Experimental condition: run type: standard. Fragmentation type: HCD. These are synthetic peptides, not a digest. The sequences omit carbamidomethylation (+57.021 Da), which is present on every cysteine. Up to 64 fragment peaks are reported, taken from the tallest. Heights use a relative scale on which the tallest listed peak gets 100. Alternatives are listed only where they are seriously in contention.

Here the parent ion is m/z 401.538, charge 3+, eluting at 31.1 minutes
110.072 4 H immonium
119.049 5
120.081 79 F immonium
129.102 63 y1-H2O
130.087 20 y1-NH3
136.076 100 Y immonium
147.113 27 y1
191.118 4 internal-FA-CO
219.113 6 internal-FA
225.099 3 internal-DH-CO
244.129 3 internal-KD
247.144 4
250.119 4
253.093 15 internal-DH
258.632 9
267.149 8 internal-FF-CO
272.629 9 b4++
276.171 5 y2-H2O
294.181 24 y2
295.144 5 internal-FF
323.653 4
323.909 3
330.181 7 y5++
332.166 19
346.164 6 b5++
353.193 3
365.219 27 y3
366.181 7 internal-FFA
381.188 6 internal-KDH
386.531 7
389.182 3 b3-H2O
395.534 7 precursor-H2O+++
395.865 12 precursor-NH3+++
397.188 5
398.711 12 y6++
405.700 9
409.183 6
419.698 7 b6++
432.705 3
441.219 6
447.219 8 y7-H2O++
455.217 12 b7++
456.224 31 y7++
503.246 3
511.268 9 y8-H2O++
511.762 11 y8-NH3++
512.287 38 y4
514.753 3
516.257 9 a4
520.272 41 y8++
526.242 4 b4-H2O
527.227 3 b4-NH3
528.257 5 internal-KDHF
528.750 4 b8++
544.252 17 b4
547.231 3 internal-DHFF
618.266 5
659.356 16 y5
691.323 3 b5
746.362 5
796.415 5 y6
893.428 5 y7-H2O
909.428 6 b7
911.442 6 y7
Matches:
* YKDHFFAFK | very high, 99%
Intensity explained: 87%; Backbone bonds with an ion: 8 of 8; Neutral mass: 1201.592 Da